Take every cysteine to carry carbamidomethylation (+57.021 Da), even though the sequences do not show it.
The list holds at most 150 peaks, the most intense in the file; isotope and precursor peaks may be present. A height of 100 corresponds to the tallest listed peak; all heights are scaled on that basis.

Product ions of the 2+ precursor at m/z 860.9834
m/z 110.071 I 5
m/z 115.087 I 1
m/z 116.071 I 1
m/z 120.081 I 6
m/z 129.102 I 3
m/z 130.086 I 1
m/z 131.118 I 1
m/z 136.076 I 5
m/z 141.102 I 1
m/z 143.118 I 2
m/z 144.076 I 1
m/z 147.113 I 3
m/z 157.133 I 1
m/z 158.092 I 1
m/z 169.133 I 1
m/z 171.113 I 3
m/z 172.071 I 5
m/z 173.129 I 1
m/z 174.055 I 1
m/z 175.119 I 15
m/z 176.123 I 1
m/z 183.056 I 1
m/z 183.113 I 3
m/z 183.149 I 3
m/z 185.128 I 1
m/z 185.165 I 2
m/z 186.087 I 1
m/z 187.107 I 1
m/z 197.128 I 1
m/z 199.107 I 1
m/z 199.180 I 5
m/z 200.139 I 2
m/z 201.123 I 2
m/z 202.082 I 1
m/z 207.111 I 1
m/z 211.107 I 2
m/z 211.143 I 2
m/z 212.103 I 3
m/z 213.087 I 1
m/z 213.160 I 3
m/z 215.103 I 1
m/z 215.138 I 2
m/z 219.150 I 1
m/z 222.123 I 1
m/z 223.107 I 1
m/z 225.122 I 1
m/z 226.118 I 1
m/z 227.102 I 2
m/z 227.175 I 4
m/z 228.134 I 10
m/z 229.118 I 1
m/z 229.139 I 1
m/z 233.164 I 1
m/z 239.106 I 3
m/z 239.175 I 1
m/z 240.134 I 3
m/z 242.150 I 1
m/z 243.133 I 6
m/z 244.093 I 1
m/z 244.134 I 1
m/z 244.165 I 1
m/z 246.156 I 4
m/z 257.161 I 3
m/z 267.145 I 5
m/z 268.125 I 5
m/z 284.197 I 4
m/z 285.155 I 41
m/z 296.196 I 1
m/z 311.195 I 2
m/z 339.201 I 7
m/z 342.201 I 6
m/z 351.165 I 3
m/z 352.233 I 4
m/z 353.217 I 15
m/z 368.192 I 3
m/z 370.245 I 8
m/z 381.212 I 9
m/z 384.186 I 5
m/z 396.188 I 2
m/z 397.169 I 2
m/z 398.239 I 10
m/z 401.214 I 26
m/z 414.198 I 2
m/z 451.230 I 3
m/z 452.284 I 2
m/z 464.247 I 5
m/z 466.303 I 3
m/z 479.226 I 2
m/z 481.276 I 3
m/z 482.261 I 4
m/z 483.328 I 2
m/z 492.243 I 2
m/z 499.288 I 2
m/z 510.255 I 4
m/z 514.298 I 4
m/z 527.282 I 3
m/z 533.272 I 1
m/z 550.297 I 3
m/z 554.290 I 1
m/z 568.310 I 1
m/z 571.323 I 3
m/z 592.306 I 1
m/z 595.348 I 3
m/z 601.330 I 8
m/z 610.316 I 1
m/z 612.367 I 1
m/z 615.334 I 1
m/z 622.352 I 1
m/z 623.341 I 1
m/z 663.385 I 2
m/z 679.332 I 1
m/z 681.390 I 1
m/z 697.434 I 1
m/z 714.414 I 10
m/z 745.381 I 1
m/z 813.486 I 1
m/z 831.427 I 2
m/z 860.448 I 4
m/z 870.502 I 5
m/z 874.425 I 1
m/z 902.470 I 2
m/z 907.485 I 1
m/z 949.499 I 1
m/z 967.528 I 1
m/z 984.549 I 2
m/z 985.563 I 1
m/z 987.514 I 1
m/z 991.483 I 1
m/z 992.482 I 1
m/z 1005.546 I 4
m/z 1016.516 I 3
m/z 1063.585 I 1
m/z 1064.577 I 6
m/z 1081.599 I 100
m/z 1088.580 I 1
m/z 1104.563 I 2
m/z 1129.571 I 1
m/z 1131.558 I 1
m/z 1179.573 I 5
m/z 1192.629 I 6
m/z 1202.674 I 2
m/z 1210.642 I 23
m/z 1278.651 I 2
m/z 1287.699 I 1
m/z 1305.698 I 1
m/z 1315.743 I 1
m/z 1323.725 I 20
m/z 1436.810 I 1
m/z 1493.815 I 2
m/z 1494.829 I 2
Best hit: LNGLLEPNGVLSIPER
Confidence: near certain
Lower-ranked matches: none
Formula: C76H129N21O24
Mass error: +0.2 ppm
Backbone bonds with an ion: 13 of 15
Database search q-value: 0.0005
Ions assigned:
ion	m/z
y1+ +R	175.119
y3+ +PE	401.214
y4+ +I	514.298
y5+ +S	601.330
y6+ +L	714.414
y7+ +V	813.486
y8+ +G	870.502
y9+ +N	984.549
y10+ +P	1081.599
y11+ +E	1210.642
y12+ +L	1323.725
y13+ +L	1436.810
b2+ +LN	228.134
b3+ +G	285.155
b4+ +L	398.239
y1-NH3+	158.092
y3-NH3+	384.186
y9-NH3+	967.528
y10-H2O+	1063.585
y10-NH3+	1064.577
y11-H2O+	1192.629
b2-NH3+	211.107
b3-H2O+	267.145
b4-NH3+	381.212
b6-H2O+	622.352
b6-NH3+	623.341
a2+	200.139
a3+	257.161
a4+	370.245
internal GL-CO	143.118
internal NG-CO	144.076
internal GL	171.113
internal NG	172.071
internal LS-CO	173.129
internal LS-H2O	183.113
internal IP-CO	183.149
internal VL-CO	185.165
internal EP-CO	199.107
internal LL-CO	199.180
internal LS	201.123
internal IP	211.143
internal PN	212.103
internal VL	213.160
internal LE-CO	215.138
internal LE-H2O	225.122
internal EP	227.102
internal LL	227.175
internal LE	243.133
internal GLL	284.197
internal PNGV	368.192
internal PNGVL	481.276
internal PNGVLS	568.310
y1+ iso1	176.123
b2+ iso1	229.139
internal LE iso1	244.134

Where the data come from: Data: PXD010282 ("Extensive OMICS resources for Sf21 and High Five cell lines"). Species in the dataset: Spodoptera frugiperda and Trichoplusia ni. Conditions of this sample: strain: Sf21; material: cells; extract: tryptic peptides, high pH reversed-phase prefractionated; method: MaxQuant Andromeda peak list, HCD FTMS. Cleaved with trypsin. Fragments with a clear isotope pattern were recalculated as singly charged ions.